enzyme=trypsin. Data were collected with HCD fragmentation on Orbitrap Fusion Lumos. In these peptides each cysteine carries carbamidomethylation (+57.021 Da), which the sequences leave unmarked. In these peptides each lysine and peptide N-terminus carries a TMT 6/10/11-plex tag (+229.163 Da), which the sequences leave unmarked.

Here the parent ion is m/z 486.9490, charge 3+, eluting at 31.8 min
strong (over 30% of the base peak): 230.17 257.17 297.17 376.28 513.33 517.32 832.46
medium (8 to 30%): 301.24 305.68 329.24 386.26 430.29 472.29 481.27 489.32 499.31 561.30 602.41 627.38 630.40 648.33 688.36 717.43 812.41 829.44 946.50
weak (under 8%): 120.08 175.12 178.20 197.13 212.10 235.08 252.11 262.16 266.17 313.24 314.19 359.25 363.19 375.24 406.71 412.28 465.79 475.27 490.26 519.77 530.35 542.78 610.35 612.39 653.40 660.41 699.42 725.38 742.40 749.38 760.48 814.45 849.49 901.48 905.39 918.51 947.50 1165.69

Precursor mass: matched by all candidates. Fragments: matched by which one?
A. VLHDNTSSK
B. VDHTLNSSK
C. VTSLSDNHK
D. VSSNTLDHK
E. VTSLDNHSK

C, which is VTSLSDNHK. Match counts for b and y ions: 2 for A, 2 for B, 14 for C, 5 for D and 6 for E.

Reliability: 0.99
Peak identities: 376.28: y1 +K, 513.33: y2 +H, 257.17: y2^2, 627.38: y3 +N, 314.19: y3^2, 742.40: y4 +D, 829.44: y5 +S, 329.24: b1 +V, 430.29: b2 +T, 517.32: b3 +S, 630.40: b4 +L, 717.43: b5 +S, 832.46: b6 +D, 946.50: b7 +N, 359.25: y1-NH3, 610.35: y3-NH3, 305.68: y3-NH3^2, 725.38: y4-NH3, 363.19: y4-NH3^2, 812.41: y5-NH3, 406.71: y5-NH3^2, 412.28: b2-H2O, 499.31: b3-H2O, 612.39: b4-H2O, 699.42: b5-H2O, 814.45: b6-H2O, 301.24: a1, 489.32: a3, 602.41: a4, 918.51: a7, 481.27: prec-NH3^3, 252.11: internal NH, 230.17: whole tag